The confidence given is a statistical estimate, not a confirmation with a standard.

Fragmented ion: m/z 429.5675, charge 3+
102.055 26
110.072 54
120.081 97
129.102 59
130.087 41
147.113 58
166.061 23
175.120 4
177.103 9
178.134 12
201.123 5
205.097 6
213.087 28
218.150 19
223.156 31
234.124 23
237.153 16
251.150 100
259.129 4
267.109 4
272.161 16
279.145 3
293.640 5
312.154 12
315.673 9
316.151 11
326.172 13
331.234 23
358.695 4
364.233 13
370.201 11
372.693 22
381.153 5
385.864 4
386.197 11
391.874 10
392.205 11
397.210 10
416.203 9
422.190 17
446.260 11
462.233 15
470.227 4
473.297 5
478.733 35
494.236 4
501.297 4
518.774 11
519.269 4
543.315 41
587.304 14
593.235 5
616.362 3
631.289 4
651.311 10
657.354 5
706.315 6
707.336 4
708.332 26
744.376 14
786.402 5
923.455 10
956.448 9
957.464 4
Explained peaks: y1 +K at 147.113, y2 +A at 218.150, y3 +L at 331.234, y4 +D at 446.260, y5 +P at 543.315, y5^2 at 272.161, y6 +N at 657.354, y7 +E at 786.402, y8 +H at 923.455, y8^2 at 462.233, y9^2 +L at 518.774, y10^2 +H at 587.304, y10^3 at 391.874, b2 +LH at 251.150, b3 +L at 364.233, b4 +H at 501.297, b5^2 +E at 315.673, b6 +N at 744.376, b6^2 at 372.693, b8 +PD at 956.448, b8^2 at 478.733, y1-H2O at 129.102, y1-NH3 at 130.087, y2-NH3 at 201.123, a2 at 223.156, a4 at 473.297, int(PD) at 213.087, int(HE) at 267.109, int(PDL) at 326.172, int(HEN) at 381.153, int(PDLA) at 397.210, int(LHEN) at 494.236, E immonium at 102.055, H immonium at 110.072, y10^3 isotope at 392.205
Shortlist:
  LHLHENPDLAK | 0.99
Modifications: none
Theoretical neutral mass: 1285.6779 Da
Precursor error: +2.2 ppm
Intensity explained: 68%
Bond coverage: 10 of 10
From protein: Nck-associated protein 1-like (NCKAP1L, P55160)
Location: 503-513
Protein's organism: Homo sapiens
Stretches of unproven order: none

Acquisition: Source species: Homo sapiens. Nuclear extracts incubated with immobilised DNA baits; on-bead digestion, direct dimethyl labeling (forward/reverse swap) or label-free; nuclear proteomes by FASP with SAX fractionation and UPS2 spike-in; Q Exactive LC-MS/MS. The sample: material: peripheral blood mononuclear cell nuclear extract; treatment: none (nuclear proteome); extract: nuclear extract, FASP digest; method: label-free, SAX fractionation; fraction: SAX pH 8. Ion dissociation was performed by HCD.